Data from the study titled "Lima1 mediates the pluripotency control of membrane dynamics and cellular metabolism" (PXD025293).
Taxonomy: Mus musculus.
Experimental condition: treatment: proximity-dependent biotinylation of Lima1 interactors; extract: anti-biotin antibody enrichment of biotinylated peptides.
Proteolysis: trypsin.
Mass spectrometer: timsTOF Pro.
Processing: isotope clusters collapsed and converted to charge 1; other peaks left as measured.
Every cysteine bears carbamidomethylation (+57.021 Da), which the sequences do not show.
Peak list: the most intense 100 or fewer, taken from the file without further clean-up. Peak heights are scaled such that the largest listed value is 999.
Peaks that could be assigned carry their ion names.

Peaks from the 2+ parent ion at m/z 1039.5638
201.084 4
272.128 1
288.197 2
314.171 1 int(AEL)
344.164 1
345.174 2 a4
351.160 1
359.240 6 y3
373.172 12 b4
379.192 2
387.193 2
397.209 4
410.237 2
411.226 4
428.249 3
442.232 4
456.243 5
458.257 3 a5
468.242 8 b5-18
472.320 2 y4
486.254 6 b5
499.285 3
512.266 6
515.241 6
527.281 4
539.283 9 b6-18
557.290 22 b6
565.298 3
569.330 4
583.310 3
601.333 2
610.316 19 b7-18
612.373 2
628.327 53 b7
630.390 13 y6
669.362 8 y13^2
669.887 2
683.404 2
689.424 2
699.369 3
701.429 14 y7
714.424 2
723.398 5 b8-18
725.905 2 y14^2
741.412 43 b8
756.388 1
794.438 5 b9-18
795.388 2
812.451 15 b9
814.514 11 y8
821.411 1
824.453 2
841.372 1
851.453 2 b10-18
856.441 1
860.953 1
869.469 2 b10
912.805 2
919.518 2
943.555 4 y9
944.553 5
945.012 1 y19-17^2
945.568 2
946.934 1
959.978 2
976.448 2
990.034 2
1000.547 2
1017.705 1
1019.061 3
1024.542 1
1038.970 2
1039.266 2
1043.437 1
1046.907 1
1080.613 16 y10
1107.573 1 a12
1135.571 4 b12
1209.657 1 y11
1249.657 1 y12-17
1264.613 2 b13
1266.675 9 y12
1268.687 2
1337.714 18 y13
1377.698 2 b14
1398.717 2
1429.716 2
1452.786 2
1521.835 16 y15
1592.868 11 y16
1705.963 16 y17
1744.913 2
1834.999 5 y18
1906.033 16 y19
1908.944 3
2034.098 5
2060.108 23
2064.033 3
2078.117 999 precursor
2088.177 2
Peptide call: TAAELAAIAGEHELAASLALR - 0.99
PTMs: none
Formula: C90H152N26O30
Monoisotopic mass: 2077.1168 Da
Precursor error: -1.8 ppm
Intensity explained: 89%
Bonds covered: 16 of 20
Source protein: Gem-associated protein 5 (Gemin5, Q8BX17)
Protein positions: 1069-1089
Neutral mass: 2077.113 Da